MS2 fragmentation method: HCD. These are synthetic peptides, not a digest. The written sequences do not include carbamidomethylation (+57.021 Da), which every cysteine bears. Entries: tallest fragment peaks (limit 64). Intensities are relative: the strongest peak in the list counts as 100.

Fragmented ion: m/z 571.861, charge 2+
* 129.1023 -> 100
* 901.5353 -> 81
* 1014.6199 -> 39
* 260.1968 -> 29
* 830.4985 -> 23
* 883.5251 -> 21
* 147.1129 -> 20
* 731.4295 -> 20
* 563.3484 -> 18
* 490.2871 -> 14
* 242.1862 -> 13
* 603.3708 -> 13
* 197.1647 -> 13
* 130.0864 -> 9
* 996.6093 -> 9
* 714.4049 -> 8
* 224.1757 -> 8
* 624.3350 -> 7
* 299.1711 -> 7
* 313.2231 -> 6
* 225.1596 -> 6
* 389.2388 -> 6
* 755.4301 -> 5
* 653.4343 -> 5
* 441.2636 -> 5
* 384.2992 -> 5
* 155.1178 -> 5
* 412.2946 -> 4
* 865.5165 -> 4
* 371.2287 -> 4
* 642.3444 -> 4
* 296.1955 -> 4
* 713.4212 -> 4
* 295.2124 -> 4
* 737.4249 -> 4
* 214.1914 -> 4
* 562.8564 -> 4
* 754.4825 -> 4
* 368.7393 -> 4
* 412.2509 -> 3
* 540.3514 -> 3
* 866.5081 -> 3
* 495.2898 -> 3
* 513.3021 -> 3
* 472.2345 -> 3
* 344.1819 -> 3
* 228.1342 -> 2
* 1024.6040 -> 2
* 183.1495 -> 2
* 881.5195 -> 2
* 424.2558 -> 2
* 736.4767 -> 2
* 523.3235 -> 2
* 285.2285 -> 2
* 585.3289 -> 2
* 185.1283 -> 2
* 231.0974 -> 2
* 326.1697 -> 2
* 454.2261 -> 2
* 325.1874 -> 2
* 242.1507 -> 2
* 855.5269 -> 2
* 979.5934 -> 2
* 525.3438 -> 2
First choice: KLAVQLTELK (0.99)
Modifications: none
Intensity explained: 87%
Backbone bonds with an ion: 9 of 9
Neutral mass: 1141.707 Da
Peaks accounted for: y1-18 = 129.10, y1-17 = 130.09, y1 = 147.11, internal LA = 185.13, a2 = 214.19, b2-18 = 224.18, b2-17 = 225.16, internal VQ = 228.13, internal TE = 231.10, internal QL = 242.15, b2 = 242.19, y2 = 260.20, a3 = 285.23, b3-18 = 295.21, b3-17 = 296.20, internal AVQ = 299.17, b3 = 313.22, internal LTE-18 = 326.17, internal LTE = 344.18, b7-18^2 = 368.74, y3-18 = 371.23, a4 = 384.30, y3 = 389.24, b4 = 412.29, y4 = 490.29, b5-17 = 523.32, b5 = 540.35, precursor-18^2 = 562.86, precursor-17^2 = 563.35, y5 = 603.37, b6 = 653.43, y6-18 = 713.42, y6-17 = 714.40, y6 = 731.43, b7-18 = 736.48, b7 = 754.48, y7 = 830.50, a8 = 855.53, b8-18 = 865.52, b8 = 883.53, y8 = 901.54, b9 = 996.61, y9 = 1014.62